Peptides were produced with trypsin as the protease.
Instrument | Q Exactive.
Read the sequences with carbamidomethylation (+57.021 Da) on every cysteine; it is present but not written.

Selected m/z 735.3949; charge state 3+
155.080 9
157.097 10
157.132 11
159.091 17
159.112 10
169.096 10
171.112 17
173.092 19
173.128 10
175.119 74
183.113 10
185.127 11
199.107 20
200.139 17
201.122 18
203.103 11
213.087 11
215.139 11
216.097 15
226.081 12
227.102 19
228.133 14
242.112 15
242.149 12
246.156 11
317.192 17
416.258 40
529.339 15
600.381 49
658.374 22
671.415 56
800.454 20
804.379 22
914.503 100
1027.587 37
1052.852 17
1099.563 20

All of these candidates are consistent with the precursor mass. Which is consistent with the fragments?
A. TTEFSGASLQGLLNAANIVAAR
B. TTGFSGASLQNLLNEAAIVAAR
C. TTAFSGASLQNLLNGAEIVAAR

Option B. Matching b and y ions: 6 for A, 11 for B and 6 for C.

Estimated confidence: 0.99
Fragment assignments:
175.119,y1
246.156,y2
317.192,y3
416.258,y4
529.339,y5
600.381,y6
671.415,y7
800.454,y8
914.503,y9
1027.587,y10
203.103,b2
242.112,b3-18
804.379,b9-18
157.132,AI-28 internal
171.112,VA internal
173.128,SL-28 internal
183.113,SL-18 internal
185.127,AI internal
200.139,NL-28 internal
201.122,SL internal
216.097,SGA internal
228.133,NL internal
242.149,LQ internal